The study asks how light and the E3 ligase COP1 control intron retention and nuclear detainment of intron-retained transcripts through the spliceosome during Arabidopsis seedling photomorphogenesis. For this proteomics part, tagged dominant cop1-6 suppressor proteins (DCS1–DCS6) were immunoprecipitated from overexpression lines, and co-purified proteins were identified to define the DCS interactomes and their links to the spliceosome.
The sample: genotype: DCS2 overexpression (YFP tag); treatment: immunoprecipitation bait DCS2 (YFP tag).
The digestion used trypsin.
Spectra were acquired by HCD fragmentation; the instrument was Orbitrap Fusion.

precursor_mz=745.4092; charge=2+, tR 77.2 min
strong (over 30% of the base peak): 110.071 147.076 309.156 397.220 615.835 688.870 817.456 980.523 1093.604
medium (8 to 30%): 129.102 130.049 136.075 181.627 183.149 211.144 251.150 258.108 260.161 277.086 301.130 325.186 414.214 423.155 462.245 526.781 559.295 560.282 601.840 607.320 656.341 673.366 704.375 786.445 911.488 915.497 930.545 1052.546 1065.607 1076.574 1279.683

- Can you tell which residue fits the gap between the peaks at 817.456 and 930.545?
  Gap 113.089: leucine or isoleucine (L/I), residue mass 113.084.

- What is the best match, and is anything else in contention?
  LPLNHEILYHLQ
Est. probability: 99%

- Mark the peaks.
  imm H	110.07
y1-NH3	130.05
imm Y	136.08
y1	147.08
a2	183.15
b2	211.14
internal HL	251.15
y2	260.16
internal YH	301.13
internal PLN	325.19
y3	397.22
internal LYH	414.21
internal PLNH	462.25
y8^2	526.78
y4	560.28
b10-NH3^2	607.32
b10^2	615.84
y5-NH3	656.34
y5	673.37
y11^2	688.87
b6	704.38
y6	786.45
b7	817.46
y7	915.50
b8	930.55
y8	1052.55
a9	1065.61
b9-NH3	1076.57
b9	1093.60
y10	1279.68

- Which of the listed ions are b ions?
  b2, b6, b7, b8, b9 and b10.

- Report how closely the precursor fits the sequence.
  The mass error is -3.4 ppm, as the calculated m/z is 745.4117.

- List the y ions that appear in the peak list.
  y1, y2, y3, y4, y5, y6, y7, y8, y10 and y11.

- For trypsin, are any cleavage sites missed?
  No.